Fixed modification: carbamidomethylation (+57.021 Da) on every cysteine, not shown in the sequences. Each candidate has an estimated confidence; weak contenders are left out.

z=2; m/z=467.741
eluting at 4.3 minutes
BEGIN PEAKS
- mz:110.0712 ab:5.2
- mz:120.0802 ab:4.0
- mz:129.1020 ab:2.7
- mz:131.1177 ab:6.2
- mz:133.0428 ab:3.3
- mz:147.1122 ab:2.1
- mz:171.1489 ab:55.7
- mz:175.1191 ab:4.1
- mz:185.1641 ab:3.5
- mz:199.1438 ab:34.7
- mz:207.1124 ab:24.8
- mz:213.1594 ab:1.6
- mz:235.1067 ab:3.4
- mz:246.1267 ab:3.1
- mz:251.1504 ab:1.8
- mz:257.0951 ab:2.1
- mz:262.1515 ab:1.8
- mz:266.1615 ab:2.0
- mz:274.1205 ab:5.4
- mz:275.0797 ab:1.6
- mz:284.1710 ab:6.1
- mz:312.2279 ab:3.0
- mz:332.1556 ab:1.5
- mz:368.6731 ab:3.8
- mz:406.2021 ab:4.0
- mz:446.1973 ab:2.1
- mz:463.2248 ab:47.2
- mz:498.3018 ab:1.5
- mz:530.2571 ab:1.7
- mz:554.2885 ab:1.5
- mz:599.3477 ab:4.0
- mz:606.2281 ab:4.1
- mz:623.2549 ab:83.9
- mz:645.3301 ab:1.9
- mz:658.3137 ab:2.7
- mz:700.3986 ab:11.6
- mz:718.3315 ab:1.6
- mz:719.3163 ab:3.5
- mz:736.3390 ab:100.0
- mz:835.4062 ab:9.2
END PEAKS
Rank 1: VVLCGGSSR - 0.99
Mods: only the fixed ones
Formula: C37H67N13O13S
Monoisotopic mass: 933.4702 Da
Matched intensity: 82%
Bonds covered: 7 of 8
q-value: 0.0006
Precursor neutral mass: 933.467 Da
Order taken from the database: G6-S7
Assigned peaks:
175.1191: y1
262.1515: y2
406.2021: y4
463.2248: y5
623.2549: y6
736.3390: y7
368.6731: y7^2
835.4062: y8
199.1438: b2
312.2279: b3
332.1556: y3-NH3
446.1973: y5-NH3
606.2281: y6-NH3
718.3315: y7-H2O
719.3163: y7-NH3
171.1489: a2
185.1641: int VL-CO
213.1594: int VL
246.1267: int LC-CO
274.1205: int LC
275.0797: int CGG
133.0428: imm. C(cam)

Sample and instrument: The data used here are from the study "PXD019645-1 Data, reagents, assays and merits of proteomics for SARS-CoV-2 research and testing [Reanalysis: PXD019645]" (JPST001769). Peptides were generated by digestion with trypsin. Spectra were acquired on Orbitrap Fusion Lumos.